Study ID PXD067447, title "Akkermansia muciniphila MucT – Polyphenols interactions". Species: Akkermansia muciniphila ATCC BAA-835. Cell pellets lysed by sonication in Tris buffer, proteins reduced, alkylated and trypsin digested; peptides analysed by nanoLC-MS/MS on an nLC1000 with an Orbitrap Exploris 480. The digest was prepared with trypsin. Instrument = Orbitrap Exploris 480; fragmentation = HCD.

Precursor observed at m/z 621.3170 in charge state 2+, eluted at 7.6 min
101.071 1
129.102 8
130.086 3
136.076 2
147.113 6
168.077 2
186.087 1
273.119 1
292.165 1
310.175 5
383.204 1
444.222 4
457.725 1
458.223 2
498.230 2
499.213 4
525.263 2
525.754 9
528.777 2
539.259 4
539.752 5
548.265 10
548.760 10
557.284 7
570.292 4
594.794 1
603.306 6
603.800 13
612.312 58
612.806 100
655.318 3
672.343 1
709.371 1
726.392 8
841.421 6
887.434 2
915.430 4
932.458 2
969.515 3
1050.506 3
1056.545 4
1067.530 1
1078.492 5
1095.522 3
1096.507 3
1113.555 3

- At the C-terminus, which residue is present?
  Lysine, K.

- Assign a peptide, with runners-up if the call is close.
  QGSKDRPYYK, probability 99%

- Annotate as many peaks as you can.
  612.806  precursor-NH3++
612.312  precursor-H2O++
548.265  b9++
726.392  y5
129.102  y1-H2O
557.284  y9++
147.113  y1
841.421  y6
539.752  b9-NH3++
1078.492  b9-NH3
310.175  y2
915.430  b8-NH3
570.292  y4
499.213  b5-NH3
1056.545  y8
539.259  b9-H2O++
130.086  y1-NH3
1095.522  b9
655.318  b6-NH3
969.515  y7
136.076  immonium Y
528.777  y8++
168.077  b2-H2O
458.223  b8-NH3++
498.230  b5-H2O
932.458  b8
101.071  a1
457.725  b8-H2O++
273.119  b3
186.087  b2
1067.530  a9
292.165  y2-H2O
672.343  b6
383.204  b4-H2O
709.371  y5-NH3

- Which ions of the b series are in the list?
  b2, b3, b6, b8 and b9.